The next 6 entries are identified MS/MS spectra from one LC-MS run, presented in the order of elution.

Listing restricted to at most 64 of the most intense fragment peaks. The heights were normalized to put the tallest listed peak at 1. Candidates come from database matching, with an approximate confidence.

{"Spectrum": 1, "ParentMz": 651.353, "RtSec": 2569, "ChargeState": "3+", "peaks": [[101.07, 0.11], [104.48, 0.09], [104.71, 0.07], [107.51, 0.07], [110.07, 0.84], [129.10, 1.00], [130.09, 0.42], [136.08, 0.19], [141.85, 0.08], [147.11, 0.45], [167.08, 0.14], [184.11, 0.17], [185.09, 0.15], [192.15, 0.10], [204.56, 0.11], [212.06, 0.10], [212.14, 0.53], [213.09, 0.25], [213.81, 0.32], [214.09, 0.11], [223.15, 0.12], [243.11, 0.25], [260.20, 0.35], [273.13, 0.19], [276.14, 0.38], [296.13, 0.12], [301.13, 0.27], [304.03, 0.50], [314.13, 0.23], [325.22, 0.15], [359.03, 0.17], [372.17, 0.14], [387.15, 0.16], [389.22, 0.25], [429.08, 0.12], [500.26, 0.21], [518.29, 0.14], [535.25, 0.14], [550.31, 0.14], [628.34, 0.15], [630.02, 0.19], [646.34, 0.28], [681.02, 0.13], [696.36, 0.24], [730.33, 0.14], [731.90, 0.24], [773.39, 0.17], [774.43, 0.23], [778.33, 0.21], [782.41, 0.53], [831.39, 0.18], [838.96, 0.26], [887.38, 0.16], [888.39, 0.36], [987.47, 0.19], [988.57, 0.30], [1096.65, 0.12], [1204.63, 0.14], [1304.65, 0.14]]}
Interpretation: M(+15.99)KITASTSQTLKQEELK
Est. probability: 0.99
Competing matches: -
Matched peaks: 129.10 [y1-H2O], 212.14 [b2-CH4SO], 782.41 [b14(2+)], 147.11 [y1], 130.09 [y1-NH3], 276.14 [b2], 260.20 [y2], 988.57 [y8], 646.34 [y5], 838.96 [y15(2+)], 389.22 [b3], 696.36 [y12(2+)], 731.90 [y13(2+)], 774.43 [y6], 630.02 [p-CH4SO(3+)], 773.39 [b14-H2O(2+)], 387.15 [int(QEE)], 628.34 [y5-H2O], 325.22 [b3-CH4SO], 518.29 [y4], 550.31 [y9-NH3(2+)], 101.07 [imm Q]

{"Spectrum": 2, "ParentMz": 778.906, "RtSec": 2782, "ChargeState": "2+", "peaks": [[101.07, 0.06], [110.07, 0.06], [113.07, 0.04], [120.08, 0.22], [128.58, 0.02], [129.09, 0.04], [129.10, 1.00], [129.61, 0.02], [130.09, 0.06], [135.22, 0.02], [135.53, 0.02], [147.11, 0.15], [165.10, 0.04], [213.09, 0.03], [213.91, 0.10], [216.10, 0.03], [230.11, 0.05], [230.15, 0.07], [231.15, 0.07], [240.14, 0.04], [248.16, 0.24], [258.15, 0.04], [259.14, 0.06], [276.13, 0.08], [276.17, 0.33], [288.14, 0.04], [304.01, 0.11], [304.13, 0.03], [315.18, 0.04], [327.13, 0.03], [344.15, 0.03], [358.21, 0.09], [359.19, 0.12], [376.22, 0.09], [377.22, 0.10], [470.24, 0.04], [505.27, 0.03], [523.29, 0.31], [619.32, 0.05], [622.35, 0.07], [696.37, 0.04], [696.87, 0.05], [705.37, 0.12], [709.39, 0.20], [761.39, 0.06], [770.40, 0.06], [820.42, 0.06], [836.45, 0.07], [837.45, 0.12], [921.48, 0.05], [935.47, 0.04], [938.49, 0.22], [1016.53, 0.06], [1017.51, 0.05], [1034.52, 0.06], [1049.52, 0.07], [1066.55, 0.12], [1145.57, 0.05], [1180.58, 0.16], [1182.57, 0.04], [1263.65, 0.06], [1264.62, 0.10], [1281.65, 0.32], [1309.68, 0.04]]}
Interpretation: FKTNQTQSVFQTK
Est. probability: 0.99
Competing matches: -
Matched peaks: 129.10 [y1-H2O], 276.17 [b2], 1281.65 [y11], 523.29 [y4], 248.16 [y2], 120.08 [imm F], 938.49 [y8], 709.39 [y6], 1180.58 [y10], 147.11 [y1], 705.37 [y12(2+)], 837.45 [y7], 359.19 [y3-NH3], 1066.55 [y9], 1264.62 [y11-NH3], 377.22 [b3], 376.22 [y3], 358.21 [y3-H2O], 276.13 [int(FQ)], 622.35 [y5], 1049.52 [y9-NH3], 230.15 [y2-H2O], 770.40 [p-NH3(2+)], 1263.65 [y11-H2O], 130.09 [y1-NH3], 1016.53 [b9-H2O], 1034.52 [b9], 820.42 [y7-NH3], 101.07 [imm Q], 259.14 [b2-NH3], 696.87 [y12-NH3(2+)], 1017.51 [b9-NH3], 619.32 [b5], 230.11 [int(QT)], 935.47 [b8], 696.37 [y12-H2O(2+)], 216.10 [int(TN)], 505.27 [y4-H2O], 344.15 [int(TNQ)]

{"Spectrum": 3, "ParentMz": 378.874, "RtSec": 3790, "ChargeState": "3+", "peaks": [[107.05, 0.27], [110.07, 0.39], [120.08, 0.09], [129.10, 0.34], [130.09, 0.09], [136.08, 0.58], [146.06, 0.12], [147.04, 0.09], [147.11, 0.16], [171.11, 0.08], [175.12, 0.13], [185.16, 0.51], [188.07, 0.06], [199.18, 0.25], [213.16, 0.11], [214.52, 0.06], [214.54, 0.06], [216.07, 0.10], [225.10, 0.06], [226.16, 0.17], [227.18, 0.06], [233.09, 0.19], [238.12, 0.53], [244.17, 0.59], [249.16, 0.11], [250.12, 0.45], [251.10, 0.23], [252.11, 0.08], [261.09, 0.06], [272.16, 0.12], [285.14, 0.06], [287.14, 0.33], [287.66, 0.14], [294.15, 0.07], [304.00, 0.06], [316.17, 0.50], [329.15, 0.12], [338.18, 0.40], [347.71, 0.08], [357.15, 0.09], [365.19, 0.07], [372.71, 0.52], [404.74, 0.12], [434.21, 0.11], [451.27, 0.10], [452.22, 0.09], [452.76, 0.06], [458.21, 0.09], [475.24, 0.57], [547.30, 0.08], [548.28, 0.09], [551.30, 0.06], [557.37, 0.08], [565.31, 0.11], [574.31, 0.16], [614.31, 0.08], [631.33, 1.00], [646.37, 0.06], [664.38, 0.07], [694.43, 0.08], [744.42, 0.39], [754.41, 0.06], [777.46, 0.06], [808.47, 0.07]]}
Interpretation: NYLLGVHYR
Est. probability: 0.99
Competing matches: -
Matched peaks: 631.33 [y5], 136.08 [imm Y], 475.24 [y3], 238.12 [y3(2+)], 372.71 [y6(2+)], 316.17 [y5(2+)], 250.12 [a2], 338.18 [y2], 110.07 [imm H], 744.42 [y6], 199.18 [int(LL-CO)], 574.31 [y4], 287.66 [y4(2+)], 175.12 [y1], 458.21 [y3-NH3], 614.31 [y5-NH3], 171.11 [int(LG)], 294.15 [int(GVH)], 227.18 [int(LL)], 261.09 [b2-NH3]
Probably mixed in: IVLNHSILPK, 3+, precursor 378.57. Ions: 147.11 [y1], 213.16 [b2], 244.17 [y2], 557.37 [y5], 664.38 [b6], 694.43 [y6], 777.46 [b7], 808.47 [y7]

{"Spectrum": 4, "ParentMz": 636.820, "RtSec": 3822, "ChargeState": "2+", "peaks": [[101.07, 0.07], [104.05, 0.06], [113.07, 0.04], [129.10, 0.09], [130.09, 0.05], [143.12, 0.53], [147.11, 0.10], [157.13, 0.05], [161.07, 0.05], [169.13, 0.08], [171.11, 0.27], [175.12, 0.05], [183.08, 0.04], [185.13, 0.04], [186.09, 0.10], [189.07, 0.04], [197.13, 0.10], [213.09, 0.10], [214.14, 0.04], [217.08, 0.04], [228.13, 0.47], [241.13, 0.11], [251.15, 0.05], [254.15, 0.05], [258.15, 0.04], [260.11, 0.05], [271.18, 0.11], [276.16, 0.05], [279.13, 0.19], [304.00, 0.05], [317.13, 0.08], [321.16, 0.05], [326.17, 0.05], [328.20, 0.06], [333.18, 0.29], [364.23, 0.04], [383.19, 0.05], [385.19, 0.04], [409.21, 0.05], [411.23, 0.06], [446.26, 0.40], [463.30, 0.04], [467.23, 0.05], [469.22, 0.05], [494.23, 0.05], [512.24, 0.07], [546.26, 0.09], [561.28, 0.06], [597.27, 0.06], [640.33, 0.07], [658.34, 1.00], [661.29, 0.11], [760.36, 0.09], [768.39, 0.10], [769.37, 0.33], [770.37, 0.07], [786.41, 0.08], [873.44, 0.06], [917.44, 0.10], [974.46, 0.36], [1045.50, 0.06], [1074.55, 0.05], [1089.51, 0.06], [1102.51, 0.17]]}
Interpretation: GLGAGMQPDIGEK
Est. probability: 0.99
Competing matches: -
Matched peaks: 658.34 [y6], 143.12 [a2], 228.13 [b3], 446.26 [y4], 974.46 [y9], 769.37 [y7-NH3], 333.18 [y3], 171.11 [b2], 1102.51 [y11], 147.11 [y1], 768.39 [y7-H2O], 186.09 [int(GAG)], 917.44 [y8], 213.09 [int(PD)], 129.10 [y1-H2O], 317.13 [int(GMQ)], 786.41 [y7], 101.07 [imm Q], 640.33 [y6-H2O], 512.24 [int(PDIGE)], 561.28 [y5], 1045.50 [y10], 104.05 [imm M], 260.11 [int(MQ)], 383.19 [int(PDIG)], 276.16 [y2], 161.07 [int(GM-CO)], 469.22 [b6-H2O], 326.17 [int(PDI)], 130.09 [y1-NH3], 189.07 [int(GM)], 258.15 [y2-H2O], 385.19 [y7-NH3(2+)]

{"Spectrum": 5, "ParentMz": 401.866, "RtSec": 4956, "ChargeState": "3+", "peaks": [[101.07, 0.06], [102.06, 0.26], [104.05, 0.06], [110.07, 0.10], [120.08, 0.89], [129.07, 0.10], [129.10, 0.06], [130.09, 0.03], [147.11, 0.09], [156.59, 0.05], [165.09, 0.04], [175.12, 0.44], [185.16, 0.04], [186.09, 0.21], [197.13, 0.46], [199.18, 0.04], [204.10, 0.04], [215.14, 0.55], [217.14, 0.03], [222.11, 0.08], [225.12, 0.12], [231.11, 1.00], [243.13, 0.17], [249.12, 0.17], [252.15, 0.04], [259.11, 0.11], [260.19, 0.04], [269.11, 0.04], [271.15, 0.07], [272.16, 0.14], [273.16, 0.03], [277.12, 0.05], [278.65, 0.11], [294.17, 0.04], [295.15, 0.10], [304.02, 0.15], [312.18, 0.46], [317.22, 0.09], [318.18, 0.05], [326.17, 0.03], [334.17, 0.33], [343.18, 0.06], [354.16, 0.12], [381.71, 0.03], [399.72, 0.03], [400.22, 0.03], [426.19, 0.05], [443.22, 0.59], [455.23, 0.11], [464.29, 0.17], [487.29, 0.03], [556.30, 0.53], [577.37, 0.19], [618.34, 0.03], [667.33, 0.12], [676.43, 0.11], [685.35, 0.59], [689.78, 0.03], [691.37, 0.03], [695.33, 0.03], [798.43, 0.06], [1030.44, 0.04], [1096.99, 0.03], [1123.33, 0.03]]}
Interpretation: EFEIELMHR
Est. probability: 0.99
Competing matches: -
Matched peaks: 120.08 [imm F], 685.35 [y5], 443.22 [y3], 215.14 [int(EI-CO)], 556.30 [y4], 312.18 [y2], 175.12 [y1], 334.17 [y5-H2O(2+)], 102.06 [a1], 249.12 [a2], 243.13 [int(EI)], 667.33 [y5-H2O], 225.12 [int(EI-H2O)], 455.23 [y7-H2O(2+)], 278.65 [y4(2+)], 259.11 [b2-H2O], 110.07 [imm H], 295.15 [y2-NH3], 222.11 [y3(2+)], 343.18 [y5(2+)], 798.43 [y6], 104.05 [imm M], 426.19 [y3-NH3], 156.59 [y2(2+)], 277.12 [b2], 294.17 [y2-H2O], 269.11 [int(MH)], 399.72 [y6(2+)]

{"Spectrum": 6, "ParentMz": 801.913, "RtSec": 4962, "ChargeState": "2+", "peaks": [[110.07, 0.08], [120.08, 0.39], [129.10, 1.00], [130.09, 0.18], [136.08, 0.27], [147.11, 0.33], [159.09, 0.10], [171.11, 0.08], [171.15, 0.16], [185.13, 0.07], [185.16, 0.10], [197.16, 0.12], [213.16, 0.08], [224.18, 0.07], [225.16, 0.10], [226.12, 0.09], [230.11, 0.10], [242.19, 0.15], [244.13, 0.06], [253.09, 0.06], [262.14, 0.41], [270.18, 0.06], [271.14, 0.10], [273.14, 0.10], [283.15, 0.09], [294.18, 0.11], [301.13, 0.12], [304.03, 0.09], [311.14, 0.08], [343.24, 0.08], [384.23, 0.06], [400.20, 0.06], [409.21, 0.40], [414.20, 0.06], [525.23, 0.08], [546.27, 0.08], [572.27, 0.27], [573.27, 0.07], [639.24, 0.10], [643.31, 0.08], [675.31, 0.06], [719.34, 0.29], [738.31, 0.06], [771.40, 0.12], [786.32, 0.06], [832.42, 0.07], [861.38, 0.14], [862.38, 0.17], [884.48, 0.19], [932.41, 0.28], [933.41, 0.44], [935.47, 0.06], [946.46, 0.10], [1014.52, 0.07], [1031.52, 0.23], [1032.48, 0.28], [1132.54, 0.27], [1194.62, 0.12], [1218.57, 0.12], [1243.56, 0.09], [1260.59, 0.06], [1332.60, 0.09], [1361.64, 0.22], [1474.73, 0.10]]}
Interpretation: KLTQGENIFYFDK
Est. probability: 0.99
Competing matches: -
Matched peaks: 129.10 [y1-H2O], 262.14 [y2], 409.21 [y3], 120.08 [imm F], 147.11 [y1], 719.34 [y5], 136.08 [imm Y], 1132.54 [y9], 572.27 [y4], 1361.64 [y11], 884.48 [b8], 130.09 [y1-NH3], 242.19 [b2], 771.40 [b7], 1194.62 [b10], 946.46 [y7], 230.11 [int(TQ)], 1474.73 [y12], 225.16 [b2-NH3], 1243.56 [y10-NH3], 283.15 [int(FY-CO)], 343.24 [b3], 311.14 [int(FY)], 1014.52 [b9-NH3], 224.18 [b2-H2O], 832.42 [y6], 1260.59 [y10], 244.13 [y2-H2O]
Probably mixed in: IGVNWVAGEEHDFK, 2+, precursor 800.89. Ions: 171.11 [b2], 270.18 [b3], 294.18 [y2], 384.23 [b4], 546.27 [y4], 675.31 [y5], 861.38 [y7], 932.41 [y8]

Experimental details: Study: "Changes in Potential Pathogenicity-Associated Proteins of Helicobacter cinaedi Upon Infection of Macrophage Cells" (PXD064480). The sample comes from Helicobacter cinaedi CCUG 18818 = ATCC BAA-847. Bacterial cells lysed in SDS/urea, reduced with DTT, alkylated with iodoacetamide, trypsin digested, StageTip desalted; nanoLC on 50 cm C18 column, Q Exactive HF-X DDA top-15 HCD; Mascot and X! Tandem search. Sample details: strain: ATCC BAA-847. Cleavage enzyme: trypsin.